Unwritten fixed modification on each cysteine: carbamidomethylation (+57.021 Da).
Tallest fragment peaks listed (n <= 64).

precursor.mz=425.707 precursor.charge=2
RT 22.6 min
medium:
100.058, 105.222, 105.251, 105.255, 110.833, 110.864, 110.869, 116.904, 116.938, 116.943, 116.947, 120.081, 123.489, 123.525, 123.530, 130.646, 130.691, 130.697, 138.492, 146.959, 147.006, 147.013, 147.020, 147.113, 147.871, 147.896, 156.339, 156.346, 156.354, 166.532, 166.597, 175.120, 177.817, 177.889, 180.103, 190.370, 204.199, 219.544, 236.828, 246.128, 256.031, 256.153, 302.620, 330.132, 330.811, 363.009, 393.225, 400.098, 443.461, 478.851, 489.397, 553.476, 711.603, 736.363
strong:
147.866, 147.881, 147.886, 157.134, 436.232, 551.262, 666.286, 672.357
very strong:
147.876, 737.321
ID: LADDFNR
Estimated confidence: 99%
Elemental formula: C36H55N11O13 | Calculated monoisotopic mass: 849.3981 Da | Intensity explained: 23% | Bonds covered: 5 of 6 | Protein match: HAMP domain protein (DVU_2637, Q728G6) | Order taken from the database: F5-N6
Annotation: 175.120 [y1]; 436.232 [y3]; 551.262 [y4]; 666.286 [y5]; 737.321 [y6]; 157.134 [a2]; 120.081 [immonium F]

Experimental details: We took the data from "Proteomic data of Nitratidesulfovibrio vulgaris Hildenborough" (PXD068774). The sample was prepared from Nitratidesulfovibrio vulgaris str. Hildenborough. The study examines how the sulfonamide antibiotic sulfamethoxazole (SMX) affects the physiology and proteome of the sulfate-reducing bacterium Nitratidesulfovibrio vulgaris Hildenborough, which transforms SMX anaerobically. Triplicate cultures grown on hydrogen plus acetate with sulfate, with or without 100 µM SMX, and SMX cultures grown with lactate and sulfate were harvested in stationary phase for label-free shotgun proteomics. Conditions of this sample: strain: Hildenborough DSM 644; material: whole cell pellet; treatment: no sulfamethoxazole; dose: 0 µM; medium: hydrogen, acetate, sulfate; time: day 31, late stationary phase; extract: tryptic digest of crude extract. Peptides were produced with trypsin as the protease. MS2 spectra: HCD, acquired on Orbitrap Fusion.